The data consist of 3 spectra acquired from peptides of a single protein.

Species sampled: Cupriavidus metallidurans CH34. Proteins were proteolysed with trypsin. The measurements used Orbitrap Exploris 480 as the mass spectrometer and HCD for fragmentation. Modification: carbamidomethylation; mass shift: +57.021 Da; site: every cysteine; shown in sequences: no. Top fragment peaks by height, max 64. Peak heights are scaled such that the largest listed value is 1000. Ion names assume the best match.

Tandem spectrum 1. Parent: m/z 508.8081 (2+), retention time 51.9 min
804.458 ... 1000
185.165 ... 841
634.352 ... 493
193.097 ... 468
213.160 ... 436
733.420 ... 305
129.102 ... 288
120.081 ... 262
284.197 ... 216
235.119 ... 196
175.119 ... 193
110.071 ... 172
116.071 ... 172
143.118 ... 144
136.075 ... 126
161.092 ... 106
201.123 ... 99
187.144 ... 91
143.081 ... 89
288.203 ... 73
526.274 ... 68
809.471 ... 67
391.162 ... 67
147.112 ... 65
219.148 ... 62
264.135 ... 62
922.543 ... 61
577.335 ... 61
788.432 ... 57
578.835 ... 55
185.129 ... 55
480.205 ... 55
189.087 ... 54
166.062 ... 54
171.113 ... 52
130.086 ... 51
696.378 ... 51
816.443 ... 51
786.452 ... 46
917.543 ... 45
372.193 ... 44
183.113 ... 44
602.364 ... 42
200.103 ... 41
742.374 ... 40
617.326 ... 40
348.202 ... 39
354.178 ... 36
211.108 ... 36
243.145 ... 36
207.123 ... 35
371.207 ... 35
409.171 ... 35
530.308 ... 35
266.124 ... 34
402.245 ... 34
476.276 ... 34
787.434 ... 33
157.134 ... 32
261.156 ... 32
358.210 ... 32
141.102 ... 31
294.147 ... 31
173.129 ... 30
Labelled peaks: 175.12 (y1 +R), 288.20 (y2 +L), 577.34 (y5 +TTS), 634.35 (y6 +G), 733.42 (y7 +V), 804.46 (y8 +A), 917.54 (y9 +I), 213.16 (b2 +VI), 284.20 (b3 +A), 358.21 (y3-NH3), 617.33 (y6-NH3), 786.45 (y8-H2O), 787.43 (y8-NH3), 185.17 (a2), 143.12 (internal AV-CO), 157.13 (internal IA-CO), 161.09 (internal TS-CO), 171.11 (internal AV), 173.13 (internal SL-CO), 183.11 (internal SL-H2O), 185.13 (internal IA), 189.09 (internal TS), 201.12 (internal SL)
Peptide matches:
#1 VIAVGTTSLR (confidence 99%)

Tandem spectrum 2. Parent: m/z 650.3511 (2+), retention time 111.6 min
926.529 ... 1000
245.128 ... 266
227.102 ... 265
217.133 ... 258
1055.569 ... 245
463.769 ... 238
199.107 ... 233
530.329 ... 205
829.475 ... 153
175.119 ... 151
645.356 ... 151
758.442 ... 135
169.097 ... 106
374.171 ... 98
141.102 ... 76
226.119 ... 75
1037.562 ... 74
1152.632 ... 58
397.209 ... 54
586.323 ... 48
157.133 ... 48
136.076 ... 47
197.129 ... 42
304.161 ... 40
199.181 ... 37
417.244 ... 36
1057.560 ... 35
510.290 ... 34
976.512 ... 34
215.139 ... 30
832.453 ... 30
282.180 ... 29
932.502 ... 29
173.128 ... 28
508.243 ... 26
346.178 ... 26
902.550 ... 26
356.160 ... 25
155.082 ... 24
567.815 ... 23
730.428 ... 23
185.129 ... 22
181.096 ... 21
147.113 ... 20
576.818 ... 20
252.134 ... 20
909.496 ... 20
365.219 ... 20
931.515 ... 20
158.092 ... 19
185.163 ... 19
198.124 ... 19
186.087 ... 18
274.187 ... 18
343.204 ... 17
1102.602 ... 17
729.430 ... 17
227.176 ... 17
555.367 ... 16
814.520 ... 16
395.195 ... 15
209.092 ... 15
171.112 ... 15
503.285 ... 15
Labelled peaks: 175.12 (y1 +R), 304.16 (y2 +E), 417.24 (y3 +I), 530.33 (y4 +L), 645.36 (y5 +D), 758.44 (y6 +L), 829.48 (y7 +A), 926.53 (y8 +P), 463.77 (y8(2+)), 1055.57 (y9 +E), 1152.63 (y10 +P), 576.82 (y10(2+)), 245.13 (b2 +FP), 374.17 (b3 +E), 158.09 (y1-NH3), 909.50 (y8-NH3), 1037.56 (y9-H2O), 567.82 (y10-H2O(2+)), 356.16 (b3-H2O), 217.13 (a2), 346.18 (a3), 141.10 (internal PA-CO), 157.13 (internal AL-CO), 169.10 (internal PA), 185.13 (internal AL), 199.11 (internal PE-CO), 199.18 (internal LI-CO), 209.09 (internal PE-H2O), 227.10 (internal PE), 227.18 (internal LI), 282.18 (internal PAL), 395.20 (internal PEPA), 397.21 (internal PALD), 510.29 (internal PALDL)
Peptide matches:
#1 FPEPALDLIER (confidence 99%)

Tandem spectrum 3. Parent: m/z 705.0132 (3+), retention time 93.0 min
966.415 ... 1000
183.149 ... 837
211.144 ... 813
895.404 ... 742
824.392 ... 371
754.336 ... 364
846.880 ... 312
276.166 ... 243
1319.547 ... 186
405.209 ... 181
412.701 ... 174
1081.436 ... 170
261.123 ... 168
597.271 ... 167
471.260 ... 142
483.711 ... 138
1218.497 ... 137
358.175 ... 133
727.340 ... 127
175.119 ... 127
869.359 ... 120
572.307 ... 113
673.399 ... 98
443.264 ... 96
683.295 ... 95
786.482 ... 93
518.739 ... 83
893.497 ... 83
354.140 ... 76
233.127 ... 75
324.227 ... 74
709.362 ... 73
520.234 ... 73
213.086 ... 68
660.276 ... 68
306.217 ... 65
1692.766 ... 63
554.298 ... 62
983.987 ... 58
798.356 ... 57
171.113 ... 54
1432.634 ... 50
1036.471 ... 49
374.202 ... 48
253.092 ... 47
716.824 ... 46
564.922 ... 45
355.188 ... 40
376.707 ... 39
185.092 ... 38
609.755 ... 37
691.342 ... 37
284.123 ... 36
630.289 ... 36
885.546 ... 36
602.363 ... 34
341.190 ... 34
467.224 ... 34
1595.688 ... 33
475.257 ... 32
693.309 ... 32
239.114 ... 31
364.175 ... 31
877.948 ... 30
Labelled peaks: 175.12 (y1 +R), 276.17 (y2 +T), 405.21 (y3 +E), 520.23 (y4 +D), 683.30 (y5 +Y), 754.34 (y6 +A), 869.36 (y7 +D), 966.42 (y8 +P), 483.71 (y8(2+)), 1081.44 (y9 +D), 1218.50 (y10 +H), 609.76 (y10(2+)), 1319.55 (y11 +T), 660.28 (y11(2+)), 1432.63 (y12 +I), 716.82 (y12(2+)), 1595.69 (y13 +Y), 798.36 (y13(2+)), 1692.77 (y14 +P), 846.88 (y14(2+)), 895.40 (y15(2+) +P), 597.27 (y15(3+)), 211.14 (b2 +LP), 324.23 (b3 +L), 306.22 (b3-H2O), 183.15 (a2), 185.09 (internal DP-CO), 213.09 (internal DP), 233.13 (internal PY-CO), 239.11 (internal TH), 253.09 (internal HD), 261.12 (internal PY), 284.12 (internal PDA), 354.14 (internal THD), 358.18 (internal PPY), 467.22 (internal ITHD), 471.26 (internal LPPY), 475.26 (internal PYIT), 572.31 (internal PPYIT), 709.36 (internal PPYITH), 727.34 (internal PYITHD)
Peptide matches:
#1 LPLPPYITHDPDAYDETR (confidence 99%)

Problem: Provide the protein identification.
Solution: S-adenosylmethionine:tRNA ribosyltransferase-isomerase (queA, Q1LJ60).

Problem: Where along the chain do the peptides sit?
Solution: FPEPALDLIER (138-148), LPLPPYITHDPDAYDETR (152-169), VIAVGTTSLR (255-264).

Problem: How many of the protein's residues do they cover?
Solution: Out of 353 residues, 39; that is 11%.